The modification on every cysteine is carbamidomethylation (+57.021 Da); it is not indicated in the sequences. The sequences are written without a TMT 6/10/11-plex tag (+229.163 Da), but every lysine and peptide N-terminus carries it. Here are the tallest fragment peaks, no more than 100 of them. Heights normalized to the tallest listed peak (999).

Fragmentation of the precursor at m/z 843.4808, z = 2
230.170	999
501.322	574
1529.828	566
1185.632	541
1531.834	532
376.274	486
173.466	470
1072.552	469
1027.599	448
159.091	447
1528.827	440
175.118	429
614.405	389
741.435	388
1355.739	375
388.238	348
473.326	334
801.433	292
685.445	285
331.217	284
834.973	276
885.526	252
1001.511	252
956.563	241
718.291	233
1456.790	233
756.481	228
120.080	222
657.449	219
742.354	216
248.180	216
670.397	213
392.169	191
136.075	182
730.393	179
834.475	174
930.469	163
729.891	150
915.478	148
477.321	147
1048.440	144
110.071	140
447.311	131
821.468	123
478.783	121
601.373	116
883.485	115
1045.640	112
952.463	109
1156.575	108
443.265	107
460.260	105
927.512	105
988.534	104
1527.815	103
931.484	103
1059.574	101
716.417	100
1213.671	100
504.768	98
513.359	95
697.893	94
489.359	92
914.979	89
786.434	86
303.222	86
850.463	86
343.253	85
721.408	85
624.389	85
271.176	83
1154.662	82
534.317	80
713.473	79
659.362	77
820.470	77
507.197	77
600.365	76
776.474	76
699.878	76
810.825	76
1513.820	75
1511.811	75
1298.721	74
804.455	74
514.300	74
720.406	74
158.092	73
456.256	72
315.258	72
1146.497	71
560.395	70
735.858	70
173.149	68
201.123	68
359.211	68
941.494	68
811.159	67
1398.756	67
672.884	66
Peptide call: TGILAAEAAWNALR - high
Modified residues: only the fixed ones | Chemical formula: C73[13C]4H125N20[15N]O21 | Calculated monoisotopic mass: 1684.9463 Da | Bond coverage: 12 of 13 | Species: Chaetomium thermophilum | Observed mass: 1684.947 Da | Order not shown by the fragments: N11-A12
Fragment matches:
175.118 y1
659.362 y5
730.393 y6
801.433 y7
930.469 y8
1001.511 y9
1072.552 y10
1185.632 y11
1298.721 y12
1355.739 y13
331.217 b1
388.238 b2
501.322 b3
614.405 b4
685.445 b5
756.481 b6
885.526 b7
956.563 b8
1027.599 b9
1213.671 b10
1398.756 b12
158.092 y1-NH3
271.176 y2-NH3
456.256 y4-NH3
303.222 a1
473.326 a3
657.449 a5
834.475 prec-H2O 2+
834.973 prec-NH3 2+
159.091 imm W
230.170 tag ion

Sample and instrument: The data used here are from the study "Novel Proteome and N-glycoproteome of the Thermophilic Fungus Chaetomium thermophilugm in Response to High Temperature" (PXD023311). Derived from Thermochaetoides thermophila. Experimental condition: strain: CGMCC 3.17990; material: mycelium; medium: CCM medium; time: 3 days growth; temperature: 30, 50 and 55 °C mixed in one TMT set; fraction: 4. The protease used was trypsin. Precursors were fragmented using HCD; instrument: Q Exactive Plus.